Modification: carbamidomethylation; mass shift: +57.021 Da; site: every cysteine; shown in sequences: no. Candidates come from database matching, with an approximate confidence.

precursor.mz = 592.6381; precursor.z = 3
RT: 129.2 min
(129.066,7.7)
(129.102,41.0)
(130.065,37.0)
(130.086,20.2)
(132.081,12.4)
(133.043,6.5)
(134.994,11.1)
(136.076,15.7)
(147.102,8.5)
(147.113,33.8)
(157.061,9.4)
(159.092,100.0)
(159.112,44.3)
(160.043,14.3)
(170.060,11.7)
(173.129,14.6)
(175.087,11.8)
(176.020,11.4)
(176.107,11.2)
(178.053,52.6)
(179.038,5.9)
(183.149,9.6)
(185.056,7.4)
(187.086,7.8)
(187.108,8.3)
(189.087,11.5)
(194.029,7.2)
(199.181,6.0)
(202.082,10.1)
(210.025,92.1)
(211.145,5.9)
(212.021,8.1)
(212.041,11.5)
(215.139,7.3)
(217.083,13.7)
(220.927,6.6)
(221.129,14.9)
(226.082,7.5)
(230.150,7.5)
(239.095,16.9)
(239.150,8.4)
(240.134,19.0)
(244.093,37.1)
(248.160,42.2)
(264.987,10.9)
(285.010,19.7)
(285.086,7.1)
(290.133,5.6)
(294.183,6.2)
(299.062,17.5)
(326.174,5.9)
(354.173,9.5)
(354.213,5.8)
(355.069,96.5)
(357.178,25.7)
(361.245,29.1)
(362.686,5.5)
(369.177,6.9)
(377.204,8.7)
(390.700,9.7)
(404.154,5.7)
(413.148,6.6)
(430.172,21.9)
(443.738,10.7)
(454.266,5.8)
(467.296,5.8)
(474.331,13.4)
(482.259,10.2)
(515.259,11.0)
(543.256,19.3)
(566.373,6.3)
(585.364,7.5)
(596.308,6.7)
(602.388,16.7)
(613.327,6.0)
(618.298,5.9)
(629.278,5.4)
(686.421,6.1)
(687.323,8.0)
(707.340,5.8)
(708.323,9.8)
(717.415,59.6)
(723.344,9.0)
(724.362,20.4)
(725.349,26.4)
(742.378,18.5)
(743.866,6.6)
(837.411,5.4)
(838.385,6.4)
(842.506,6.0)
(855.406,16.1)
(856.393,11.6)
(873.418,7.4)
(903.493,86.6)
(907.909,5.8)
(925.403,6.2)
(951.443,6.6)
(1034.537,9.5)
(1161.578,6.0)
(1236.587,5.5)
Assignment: QKEINEMWDQIITK [very high, 99%]
Precursor error: +0.1 ppm
Explained intensity: 43%
Bond coverage: 9 of 13
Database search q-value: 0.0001
Taxon: Drosophila melanogaster
Precursor neutral mass: 1774.892 Da
Order taken from the database: Q1-N5
Identified fragments: 147.113 is y1, 248.160 is y2, 361.245 is y3, 474.331 is y4, 602.388 is y5, 717.415 is y6, 903.493 is y7, 1034.537 is y8, 613.327 is b5, 742.378 is b6, 873.418 is b7, 129.102 is y1-H2O, 130.086 is y1-NH3, 230.150 is y2-H2O, 585.364 is y5-NH3, 443.738 is y7-NH3 2+, 239.150 is b2-H2O, 240.134 is b2-NH3, 369.177 is b3-NH3, 482.259 is b4-NH3, 596.308 is b5-NH3, 724.362 is b6-H2O, 725.349 is b6-NH3, 362.686 is b6-H2O 2+, 855.406 is b7-H2O, 856.393 is b7-NH3, 357.178 is internal EIN, 430.172 is internal WDQ, 543.256 is internal WDQI, 159.092 is imm W

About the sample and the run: Biological source: Drosophila melanogaster. The sample: material: whole adult flies; extract: anti-GFP immunoprecipitate. The proteins were cleaved with trypsin. Recorded on Q Exactive.